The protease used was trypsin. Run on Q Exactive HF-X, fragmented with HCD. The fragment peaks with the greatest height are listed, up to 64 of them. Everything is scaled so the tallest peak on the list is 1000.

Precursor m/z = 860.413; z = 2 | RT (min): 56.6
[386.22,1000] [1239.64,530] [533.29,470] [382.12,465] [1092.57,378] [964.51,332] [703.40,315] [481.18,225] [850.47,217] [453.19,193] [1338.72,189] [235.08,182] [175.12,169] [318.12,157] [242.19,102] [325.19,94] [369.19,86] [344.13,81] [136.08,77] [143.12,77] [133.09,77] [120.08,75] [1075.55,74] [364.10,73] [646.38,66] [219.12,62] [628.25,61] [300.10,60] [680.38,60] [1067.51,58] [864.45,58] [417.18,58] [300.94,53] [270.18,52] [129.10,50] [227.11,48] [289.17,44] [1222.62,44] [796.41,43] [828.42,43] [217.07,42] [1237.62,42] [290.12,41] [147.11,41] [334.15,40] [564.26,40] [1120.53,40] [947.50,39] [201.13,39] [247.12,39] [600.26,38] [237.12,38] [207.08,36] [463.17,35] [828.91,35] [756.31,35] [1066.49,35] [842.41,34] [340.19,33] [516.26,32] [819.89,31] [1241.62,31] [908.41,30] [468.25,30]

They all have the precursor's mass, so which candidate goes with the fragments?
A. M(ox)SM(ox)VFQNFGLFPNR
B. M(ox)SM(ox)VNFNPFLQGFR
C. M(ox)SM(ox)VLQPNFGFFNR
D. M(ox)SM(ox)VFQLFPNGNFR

Answer: A (M(ox)SM(ox)VFQNFGLFPNR). b and y ions that find a matching peak: 14 for A, 6 for B, 7 for C and 10 for D.

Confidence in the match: 0.99
Peaks accounted for:
immonium F	120.08
y1+	175.12
a2+	207.08
b2-H2O+	217.07
internal M(ox)V-CO	219.12
b2+	235.08
internal M(ox)V	247.12
y2+	289.17
b3-CH4SO+	318.12
internal SM(ox)V	334.15
b3-H2O+	364.10
y3-NH3+	369.19
b3+	382.12
y3+	386.22
b4-CH4SO+	417.18
a4+	453.19
b4-H2O+	463.17
b4+	481.18
y4-NH3+	516.26
y4+	533.29
b5-CH4SO+	564.26
a5+	600.26
b5+	628.25
y5+	646.38
y6+	703.40
y7+	850.47
y8+	964.51
y9-NH3+	1075.55
y9+	1092.57
y10-NH3+	1222.62
y10+	1239.64
y11+	1338.72